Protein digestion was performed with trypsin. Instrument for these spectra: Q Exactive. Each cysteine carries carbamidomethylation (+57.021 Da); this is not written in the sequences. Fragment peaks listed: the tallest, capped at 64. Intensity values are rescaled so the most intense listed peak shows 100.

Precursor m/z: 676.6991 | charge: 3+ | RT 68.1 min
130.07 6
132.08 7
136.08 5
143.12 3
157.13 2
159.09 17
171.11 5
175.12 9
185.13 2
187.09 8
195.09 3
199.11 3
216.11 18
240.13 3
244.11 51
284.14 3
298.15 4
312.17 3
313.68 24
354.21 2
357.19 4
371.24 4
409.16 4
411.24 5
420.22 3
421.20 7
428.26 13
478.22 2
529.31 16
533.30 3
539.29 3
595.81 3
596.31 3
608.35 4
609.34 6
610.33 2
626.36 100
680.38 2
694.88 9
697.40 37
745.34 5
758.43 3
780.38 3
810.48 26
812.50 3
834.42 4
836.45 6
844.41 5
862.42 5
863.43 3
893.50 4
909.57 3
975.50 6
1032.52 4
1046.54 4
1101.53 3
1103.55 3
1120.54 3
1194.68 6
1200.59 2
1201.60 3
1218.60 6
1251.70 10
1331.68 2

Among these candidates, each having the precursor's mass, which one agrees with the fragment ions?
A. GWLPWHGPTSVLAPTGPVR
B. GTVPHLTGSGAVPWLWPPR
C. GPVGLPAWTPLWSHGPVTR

Choice A (GWLPWHGPTSVLAPTGPVR).

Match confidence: 99%
Labelled peaks: y1 = 175.12, y3 = 371.24, y4 = 428.26, y5 = 529.31, y6 = 626.36, y6++ = 313.68, y7 = 697.40, y8 = 810.48, y12 = 1194.68, y13 = 1251.70, y14++ = 694.88, y16++ = 836.45, b2 = 244.11, b3 = 357.19, b11 = 1218.60, b12 = 1331.68, y3-NH3 = 354.21, y4-NH3 = 411.24, y6-H2O = 608.35, y6-NH3 = 609.34, y7-NH3 = 680.38, b10-H2O = 1101.53, b11-H2O = 1200.59, a2 = 216.11, internal LA-CO = 157.13, internal PT-CO = 171.11, internal LA = 185.13, internal HG = 195.09, internal PT = 199.11, internal PW = 284.14, internal PWH = 421.20, internal PWHG = 478.22, Imm-W = 159.09, b11-H2O iso1 = 1201.60